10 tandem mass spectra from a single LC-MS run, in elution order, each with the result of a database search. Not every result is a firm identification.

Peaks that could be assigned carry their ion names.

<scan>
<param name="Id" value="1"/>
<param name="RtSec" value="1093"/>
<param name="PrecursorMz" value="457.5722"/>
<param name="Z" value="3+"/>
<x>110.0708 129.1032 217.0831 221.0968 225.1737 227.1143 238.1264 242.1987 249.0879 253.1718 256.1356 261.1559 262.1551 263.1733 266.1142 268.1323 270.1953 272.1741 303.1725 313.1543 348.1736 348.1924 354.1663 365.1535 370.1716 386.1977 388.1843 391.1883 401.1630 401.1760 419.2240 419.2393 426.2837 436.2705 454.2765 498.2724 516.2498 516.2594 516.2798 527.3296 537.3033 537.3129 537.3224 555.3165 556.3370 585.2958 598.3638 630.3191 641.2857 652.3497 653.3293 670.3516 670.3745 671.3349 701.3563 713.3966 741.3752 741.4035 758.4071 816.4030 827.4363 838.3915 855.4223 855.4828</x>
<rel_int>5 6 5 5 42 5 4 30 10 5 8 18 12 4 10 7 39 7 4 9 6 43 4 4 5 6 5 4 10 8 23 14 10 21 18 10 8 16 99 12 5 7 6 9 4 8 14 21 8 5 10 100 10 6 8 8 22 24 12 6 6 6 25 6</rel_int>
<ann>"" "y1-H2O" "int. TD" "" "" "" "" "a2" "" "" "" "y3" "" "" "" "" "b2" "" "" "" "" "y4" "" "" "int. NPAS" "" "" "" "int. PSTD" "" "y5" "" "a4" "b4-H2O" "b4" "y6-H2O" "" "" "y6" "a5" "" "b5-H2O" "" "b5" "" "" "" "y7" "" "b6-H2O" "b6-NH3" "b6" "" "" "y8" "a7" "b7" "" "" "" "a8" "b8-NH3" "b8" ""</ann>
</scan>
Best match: RIPSTDANPASGGK (confidence 0.99)
From protein: Ras-related protein Rab-22A (Rab22a, P35285)
Position in protein: 165-178
Precursor neutral mass: 1369.695 Da

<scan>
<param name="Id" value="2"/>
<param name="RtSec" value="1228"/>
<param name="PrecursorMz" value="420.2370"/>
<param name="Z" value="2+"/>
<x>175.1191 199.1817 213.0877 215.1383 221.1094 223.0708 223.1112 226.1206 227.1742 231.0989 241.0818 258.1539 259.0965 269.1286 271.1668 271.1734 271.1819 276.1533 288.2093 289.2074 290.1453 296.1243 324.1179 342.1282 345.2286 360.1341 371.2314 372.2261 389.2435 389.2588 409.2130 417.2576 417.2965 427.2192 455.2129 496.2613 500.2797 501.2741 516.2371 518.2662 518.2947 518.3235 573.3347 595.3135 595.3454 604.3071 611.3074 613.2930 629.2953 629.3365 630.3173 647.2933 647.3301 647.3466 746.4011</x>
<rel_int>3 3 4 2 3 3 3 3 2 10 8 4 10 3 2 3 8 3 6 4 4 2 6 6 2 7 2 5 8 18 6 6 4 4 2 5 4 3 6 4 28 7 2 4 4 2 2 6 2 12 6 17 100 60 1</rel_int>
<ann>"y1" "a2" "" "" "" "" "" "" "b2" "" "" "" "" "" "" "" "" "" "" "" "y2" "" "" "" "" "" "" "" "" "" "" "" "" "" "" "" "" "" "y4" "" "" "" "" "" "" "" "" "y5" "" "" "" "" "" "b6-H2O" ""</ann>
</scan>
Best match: ILPPEDR (confidence 0.90)
From protein: NADH dehydrogenase [ubiquinone] 1 alpha subcomplex assembly factor 4 (Ndufaf4, Q9D1H6)
Position in protein: 161-167
Precursor neutral mass: 838.459 Da

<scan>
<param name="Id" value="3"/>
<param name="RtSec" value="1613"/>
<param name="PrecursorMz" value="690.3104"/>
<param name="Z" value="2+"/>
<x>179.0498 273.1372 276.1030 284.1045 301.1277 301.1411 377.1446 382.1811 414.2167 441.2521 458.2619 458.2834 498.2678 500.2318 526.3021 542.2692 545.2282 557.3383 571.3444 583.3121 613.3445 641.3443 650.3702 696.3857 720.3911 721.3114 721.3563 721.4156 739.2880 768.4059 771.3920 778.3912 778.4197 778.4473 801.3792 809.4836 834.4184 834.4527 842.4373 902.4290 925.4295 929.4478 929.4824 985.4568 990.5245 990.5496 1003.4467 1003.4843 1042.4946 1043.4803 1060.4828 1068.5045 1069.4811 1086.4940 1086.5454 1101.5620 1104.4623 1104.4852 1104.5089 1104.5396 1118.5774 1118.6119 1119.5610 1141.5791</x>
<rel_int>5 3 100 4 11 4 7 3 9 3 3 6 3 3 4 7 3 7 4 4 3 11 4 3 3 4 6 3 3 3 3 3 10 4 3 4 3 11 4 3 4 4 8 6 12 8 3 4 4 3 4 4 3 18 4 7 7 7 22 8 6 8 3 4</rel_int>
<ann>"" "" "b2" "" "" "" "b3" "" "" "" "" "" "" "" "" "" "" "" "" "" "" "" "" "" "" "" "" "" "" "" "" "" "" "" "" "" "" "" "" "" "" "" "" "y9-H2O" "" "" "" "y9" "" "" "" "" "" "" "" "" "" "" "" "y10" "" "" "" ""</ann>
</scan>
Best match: M(ox)QTEANQGESLR (confidence 0.60)
Precursor neutral mass: 1378.606 Da

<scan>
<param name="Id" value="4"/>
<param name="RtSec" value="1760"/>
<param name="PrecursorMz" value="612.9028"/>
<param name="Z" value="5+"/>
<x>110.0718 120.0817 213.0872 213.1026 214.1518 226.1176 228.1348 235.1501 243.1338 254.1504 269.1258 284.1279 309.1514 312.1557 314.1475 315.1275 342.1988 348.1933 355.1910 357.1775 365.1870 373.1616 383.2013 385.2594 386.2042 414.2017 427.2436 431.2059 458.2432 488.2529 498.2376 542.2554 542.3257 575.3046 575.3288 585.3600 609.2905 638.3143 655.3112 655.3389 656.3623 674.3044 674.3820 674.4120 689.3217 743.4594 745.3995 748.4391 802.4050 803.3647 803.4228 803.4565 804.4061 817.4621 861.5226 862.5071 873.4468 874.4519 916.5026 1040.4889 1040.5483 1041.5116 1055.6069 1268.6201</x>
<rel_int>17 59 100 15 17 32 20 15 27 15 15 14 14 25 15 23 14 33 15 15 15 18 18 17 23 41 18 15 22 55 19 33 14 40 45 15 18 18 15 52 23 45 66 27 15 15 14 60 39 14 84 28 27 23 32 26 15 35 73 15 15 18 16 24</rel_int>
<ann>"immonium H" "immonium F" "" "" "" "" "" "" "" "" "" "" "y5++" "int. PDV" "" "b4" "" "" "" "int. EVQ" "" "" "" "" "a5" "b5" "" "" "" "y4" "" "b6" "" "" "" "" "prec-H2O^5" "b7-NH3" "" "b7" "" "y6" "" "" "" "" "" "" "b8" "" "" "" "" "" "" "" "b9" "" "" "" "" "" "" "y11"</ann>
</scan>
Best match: GGAEVQIFAPDVPQM(ox)HVIDHTKGEPSER (confidence 0.90)
Precursor neutral mass: 3059.478 Da

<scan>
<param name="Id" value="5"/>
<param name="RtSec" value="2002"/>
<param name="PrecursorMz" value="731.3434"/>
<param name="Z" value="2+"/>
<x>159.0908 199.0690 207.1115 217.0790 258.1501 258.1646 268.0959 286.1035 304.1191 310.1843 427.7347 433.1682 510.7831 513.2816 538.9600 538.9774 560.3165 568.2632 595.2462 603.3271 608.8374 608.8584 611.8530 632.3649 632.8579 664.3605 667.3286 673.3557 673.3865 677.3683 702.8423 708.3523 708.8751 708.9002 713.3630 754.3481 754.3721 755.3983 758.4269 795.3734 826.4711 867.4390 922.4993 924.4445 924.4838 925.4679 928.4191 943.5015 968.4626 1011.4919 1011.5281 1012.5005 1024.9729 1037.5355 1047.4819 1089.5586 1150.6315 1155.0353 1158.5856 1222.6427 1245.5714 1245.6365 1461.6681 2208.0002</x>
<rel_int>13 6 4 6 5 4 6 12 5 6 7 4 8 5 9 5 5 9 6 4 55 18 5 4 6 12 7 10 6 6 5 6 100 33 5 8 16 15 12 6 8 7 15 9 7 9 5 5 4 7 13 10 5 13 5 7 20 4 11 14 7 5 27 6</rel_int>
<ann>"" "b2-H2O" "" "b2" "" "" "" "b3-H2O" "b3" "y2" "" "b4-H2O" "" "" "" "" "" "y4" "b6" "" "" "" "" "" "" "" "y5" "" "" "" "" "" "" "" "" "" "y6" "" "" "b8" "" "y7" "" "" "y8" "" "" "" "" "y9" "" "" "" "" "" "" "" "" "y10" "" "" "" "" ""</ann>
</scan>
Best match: DTSFSGLSVEEYK (confidence 0.99)
From protein: Ubiquinol-cytochrome c reductase complex assembly factor 2 (Uqcc2, Q9CQY6)
Position in protein: 77-89
Precursor neutral mass: 1460.672 Da

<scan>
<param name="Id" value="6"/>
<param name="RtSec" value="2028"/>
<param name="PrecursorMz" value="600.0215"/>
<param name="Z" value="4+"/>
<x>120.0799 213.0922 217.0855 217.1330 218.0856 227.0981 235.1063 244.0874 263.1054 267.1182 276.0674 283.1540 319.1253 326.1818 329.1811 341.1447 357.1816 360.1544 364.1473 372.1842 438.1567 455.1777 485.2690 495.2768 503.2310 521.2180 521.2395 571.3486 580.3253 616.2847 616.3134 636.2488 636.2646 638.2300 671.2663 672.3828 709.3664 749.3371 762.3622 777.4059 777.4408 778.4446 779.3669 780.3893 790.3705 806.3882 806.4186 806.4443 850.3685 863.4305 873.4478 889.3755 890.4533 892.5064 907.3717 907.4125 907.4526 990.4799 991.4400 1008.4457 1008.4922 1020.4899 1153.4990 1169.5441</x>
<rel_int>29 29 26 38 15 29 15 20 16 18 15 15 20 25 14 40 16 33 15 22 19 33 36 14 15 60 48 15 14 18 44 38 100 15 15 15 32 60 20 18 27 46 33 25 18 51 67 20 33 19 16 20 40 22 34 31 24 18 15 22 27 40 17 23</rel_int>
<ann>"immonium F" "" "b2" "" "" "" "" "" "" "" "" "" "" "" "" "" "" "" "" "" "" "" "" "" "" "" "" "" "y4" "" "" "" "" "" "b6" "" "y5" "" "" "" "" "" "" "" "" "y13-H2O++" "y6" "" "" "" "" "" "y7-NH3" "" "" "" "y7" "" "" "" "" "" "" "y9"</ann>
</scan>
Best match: DTPENNPDTPFDFTPENYKR (confidence 0.90)
From protein: NADH dehydrogenase [ubiquinone] flavoprotein 2, mitochondrial (Ndufv2, Q9D6J6)
Position in protein: 42-61
Precursor neutral mass: 2396.057 Da

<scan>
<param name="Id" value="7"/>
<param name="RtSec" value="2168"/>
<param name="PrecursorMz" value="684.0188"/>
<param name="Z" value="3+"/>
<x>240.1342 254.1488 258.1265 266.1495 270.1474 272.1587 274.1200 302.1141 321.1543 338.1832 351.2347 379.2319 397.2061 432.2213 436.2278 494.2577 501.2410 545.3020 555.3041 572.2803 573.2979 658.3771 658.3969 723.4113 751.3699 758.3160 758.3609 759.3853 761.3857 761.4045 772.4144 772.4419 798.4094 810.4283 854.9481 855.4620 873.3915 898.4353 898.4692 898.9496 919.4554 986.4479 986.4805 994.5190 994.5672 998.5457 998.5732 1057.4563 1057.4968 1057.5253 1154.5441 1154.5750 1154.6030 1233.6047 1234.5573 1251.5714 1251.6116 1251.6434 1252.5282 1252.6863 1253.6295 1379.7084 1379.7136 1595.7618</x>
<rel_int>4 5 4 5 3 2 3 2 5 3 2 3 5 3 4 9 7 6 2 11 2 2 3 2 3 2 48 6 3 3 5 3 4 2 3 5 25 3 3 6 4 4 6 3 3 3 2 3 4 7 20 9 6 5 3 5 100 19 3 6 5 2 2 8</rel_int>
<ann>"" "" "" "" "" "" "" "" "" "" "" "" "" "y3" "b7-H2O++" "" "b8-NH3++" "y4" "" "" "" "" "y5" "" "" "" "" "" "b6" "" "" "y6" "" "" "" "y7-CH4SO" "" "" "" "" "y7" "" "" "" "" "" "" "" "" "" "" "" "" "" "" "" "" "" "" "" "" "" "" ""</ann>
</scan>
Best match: RDFKVDQEIM(ox)NIIQER (confidence 0.90)
From protein: NADH dehydrogenase [ubiquinone] 1 beta subcomplex subunit 10 (Ndufb10, Q9DCS9)
Position in protein: 94-109
Precursor neutral mass: 2049.035 Da

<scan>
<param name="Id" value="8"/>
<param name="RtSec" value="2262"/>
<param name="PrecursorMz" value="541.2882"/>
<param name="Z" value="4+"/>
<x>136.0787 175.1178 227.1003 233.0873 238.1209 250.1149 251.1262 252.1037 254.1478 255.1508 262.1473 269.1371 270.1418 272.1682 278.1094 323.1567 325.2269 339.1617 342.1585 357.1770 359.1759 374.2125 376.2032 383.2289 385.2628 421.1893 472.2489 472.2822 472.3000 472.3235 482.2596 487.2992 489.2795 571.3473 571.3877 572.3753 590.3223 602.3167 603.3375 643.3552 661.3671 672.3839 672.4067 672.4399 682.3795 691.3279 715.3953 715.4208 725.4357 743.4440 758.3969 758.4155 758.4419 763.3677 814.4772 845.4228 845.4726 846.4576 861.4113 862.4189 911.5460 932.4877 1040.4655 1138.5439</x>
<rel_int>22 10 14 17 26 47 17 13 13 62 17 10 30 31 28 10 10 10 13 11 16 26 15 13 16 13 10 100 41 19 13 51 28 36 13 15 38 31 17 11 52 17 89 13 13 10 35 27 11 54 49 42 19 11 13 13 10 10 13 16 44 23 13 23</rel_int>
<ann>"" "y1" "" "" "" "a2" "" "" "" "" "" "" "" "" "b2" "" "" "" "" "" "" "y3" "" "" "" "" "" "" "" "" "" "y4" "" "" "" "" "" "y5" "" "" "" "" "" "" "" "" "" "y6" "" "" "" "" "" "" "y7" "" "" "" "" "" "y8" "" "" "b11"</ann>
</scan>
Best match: NYPEGHQAAAVLPVLDLAQR (confidence 0.90)
From protein: NADH dehydrogenase [ubiquinone] flavoprotein 2, mitochondrial (Ndufv2, Q9D6J6)
Position in protein: 68-87
Precursor neutral mass: 2161.124 Da

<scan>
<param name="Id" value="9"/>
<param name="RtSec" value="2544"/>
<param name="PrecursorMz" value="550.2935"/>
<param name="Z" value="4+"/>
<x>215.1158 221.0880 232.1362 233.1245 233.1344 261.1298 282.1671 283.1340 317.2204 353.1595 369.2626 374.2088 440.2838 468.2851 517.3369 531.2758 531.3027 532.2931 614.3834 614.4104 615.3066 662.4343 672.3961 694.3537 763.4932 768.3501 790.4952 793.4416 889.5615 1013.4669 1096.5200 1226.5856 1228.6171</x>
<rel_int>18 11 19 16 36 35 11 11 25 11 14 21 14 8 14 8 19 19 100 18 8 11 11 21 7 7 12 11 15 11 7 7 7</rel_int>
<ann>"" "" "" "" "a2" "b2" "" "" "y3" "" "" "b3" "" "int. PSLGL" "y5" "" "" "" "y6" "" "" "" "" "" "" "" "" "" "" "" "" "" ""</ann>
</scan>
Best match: M(ox)LISSEDVLHSWAVPSLGLK (confidence 0.90)
Precursor neutral mass: 2197.145 Da

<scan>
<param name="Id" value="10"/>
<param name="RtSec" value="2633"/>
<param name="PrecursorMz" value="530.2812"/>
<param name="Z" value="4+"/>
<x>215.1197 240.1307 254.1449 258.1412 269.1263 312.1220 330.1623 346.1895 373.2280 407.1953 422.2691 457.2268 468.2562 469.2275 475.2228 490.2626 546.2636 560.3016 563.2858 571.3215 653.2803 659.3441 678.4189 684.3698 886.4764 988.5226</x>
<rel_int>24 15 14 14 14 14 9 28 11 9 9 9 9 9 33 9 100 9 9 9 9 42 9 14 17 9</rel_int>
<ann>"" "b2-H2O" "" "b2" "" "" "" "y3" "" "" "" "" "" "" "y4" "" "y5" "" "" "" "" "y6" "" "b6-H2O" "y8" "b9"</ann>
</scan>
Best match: EKFSPLTANLMNLLAENGR (confidence 0.90)
From protein: ATP synthase peripheral stalk subunit OSCP, mitochondrial (Atp5po, Q9DB20)
Position in protein: 99-117
Precursor neutral mass: 2117.096 Da

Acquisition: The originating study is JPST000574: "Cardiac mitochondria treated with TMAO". Sample origin: Mus musculus. Experimental condition: run type: fraction series; material: cardiac mitochondria; extract: SDS-PAGE in-gel tryptic digest. Enzyme: trypsin. Note that the instrument was TripleTOF 5600.